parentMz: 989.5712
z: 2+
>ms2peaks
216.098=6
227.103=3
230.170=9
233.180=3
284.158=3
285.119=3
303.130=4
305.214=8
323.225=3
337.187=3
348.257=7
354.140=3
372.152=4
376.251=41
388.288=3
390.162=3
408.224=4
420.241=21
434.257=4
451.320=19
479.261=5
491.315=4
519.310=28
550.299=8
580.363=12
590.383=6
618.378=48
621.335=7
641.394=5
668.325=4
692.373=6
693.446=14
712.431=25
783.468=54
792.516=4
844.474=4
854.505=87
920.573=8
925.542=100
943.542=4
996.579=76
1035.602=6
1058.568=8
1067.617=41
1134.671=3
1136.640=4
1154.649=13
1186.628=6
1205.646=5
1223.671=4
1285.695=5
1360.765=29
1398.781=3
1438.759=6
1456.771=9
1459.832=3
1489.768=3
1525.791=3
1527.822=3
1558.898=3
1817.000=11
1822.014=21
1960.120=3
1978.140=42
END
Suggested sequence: [TMTpro]-DVVPEVN[Deamidated]QVLEK[TMTpro]
Confidence: near certain
Elemental formula: C76[13C]14H150N16[15N]4O28
Precursor mass error: -0.1 ppm
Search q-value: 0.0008
Protein match: Glucose-6-phosphate isomerase (GPI, A0A9F2WK37)
Location: 90-101
Species: Python bivittatus
Fragment matches:
ion	m/z
b3	618.38
p	1978.14
y9	1360.77
b2	519.31
b1	420.24
y1	451.32
y3	693.45
y2	580.36
cleaved tag	305.21
y5	920.57
b7	1058.57
y6	1035.60
a3	590.38
b8	1186.63
b9	1285.70
b5	844.47
y4	792.52
b6	943.54
a2	491.32
int PEVN[Deamidated]QV	668.33
y7	1134.67
y10	1459.83
b10	1398.78
b11	1527.82
y11	1558.90

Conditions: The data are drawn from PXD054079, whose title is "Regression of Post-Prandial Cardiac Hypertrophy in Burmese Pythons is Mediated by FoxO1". Sample from Python bivittatus. Recorded for this sample: material: heart ventricle tissue; mixed: pooled feeding timepoints (TMT multiplex). Proteins were subjected to digestion with trypsin. The mass spectrometer used for acquisition was Q Exactive HF-X. These are deconvoluted peaks, so an ion of higher charge, the precursor included, can appear at its 1+ m/z.